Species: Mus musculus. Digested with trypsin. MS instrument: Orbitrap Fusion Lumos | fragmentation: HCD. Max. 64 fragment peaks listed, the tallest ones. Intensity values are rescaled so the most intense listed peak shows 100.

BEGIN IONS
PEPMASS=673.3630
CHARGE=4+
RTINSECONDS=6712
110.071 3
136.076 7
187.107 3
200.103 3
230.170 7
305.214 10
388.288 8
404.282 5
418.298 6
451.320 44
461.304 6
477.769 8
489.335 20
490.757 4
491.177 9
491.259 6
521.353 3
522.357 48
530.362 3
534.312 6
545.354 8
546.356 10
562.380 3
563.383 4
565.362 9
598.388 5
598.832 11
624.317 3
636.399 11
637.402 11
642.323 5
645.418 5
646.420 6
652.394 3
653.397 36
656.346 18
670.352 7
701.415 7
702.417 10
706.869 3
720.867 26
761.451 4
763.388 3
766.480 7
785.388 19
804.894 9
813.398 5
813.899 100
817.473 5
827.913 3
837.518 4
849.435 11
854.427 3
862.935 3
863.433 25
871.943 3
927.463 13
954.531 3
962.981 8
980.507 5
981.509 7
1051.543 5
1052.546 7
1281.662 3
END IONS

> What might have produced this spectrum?
* [TMTpro]-VGPSATHLEDEEGVQALMAK[TMTpro] - 0.99

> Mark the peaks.
110.071 [immonium H], 200.103 [QA internal], 305.214 [whole tag], 404.282 [b1], 451.320 [y1], 461.304 [b2], 477.769 [b7(2+)], 522.357 [y2], 530.362 [a3], 534.312 [b8(2+)], 598.832 [b9(2+)], 653.397 [y3], 656.346 [b10(2+)], 720.867 [b11(2+)], 766.480 [y4], 785.388 [b12(2+)], 804.894 [b13-H2O(2+)], 813.899 [b13(2+)], 817.473 [b6], 837.518 [y5], 854.427 [b14-H2O(2+)], 863.433 [b14(2+)], 927.463 [b15(2+)], 954.531 [b7], 962.981 [b16(2+)]

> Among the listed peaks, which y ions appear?
y1, y2, y3, y4 and y5.

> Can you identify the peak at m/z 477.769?
The peak at m/z 477.769 is the ion b7(2+), which here means the first 7 residues (VGPSATH), charge 2+.

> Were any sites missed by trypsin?
No site was missed.